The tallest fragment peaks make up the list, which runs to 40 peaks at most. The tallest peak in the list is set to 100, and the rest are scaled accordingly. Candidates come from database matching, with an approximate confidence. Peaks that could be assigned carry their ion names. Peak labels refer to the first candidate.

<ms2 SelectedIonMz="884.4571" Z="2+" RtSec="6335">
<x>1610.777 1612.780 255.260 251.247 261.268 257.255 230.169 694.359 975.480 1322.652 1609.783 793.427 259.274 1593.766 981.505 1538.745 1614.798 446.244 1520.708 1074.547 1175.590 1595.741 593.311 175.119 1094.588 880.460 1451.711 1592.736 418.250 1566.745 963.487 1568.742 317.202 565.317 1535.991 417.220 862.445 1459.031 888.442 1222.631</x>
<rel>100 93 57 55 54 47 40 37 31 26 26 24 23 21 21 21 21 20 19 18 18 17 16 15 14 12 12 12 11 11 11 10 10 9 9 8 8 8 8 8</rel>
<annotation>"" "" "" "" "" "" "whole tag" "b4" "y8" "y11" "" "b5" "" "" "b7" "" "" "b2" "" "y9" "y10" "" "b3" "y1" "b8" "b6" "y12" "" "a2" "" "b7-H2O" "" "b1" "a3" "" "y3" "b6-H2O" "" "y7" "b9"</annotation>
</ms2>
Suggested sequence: [TMT6plex]-SEFTVSTLQEQNR
Reliability: 99%
Modified residues: a TMT 6/10/11-plex tag on the N-terminus
Calculated mass: 1766.9002 Da
Precursor mass error: -0.3 ppm
Share of listed intensity explained: 38%
Cleavages seen: 11 of 12
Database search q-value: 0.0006
From protein: Coiled-coil domain-containing protein 170 (MGAL_10B083858, A0A8B6BSQ3)
Protein positions: 225-237
Organism: Mytilus galloprovincialis

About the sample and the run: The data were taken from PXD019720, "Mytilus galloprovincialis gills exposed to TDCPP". The biological material was derived from Mytilus galloprovincialis. Sample details: run type: fraction series; material: gills; mixed conditions: control, solvent control (acetone) and TDCPP 10 µg/L at 7 and 28 days; extract: high pH reversed-phase peptide fraction; fraction: fraction 3. Proteins were digested with trypsin. The instrument used was LTQ Orbitrap Elite.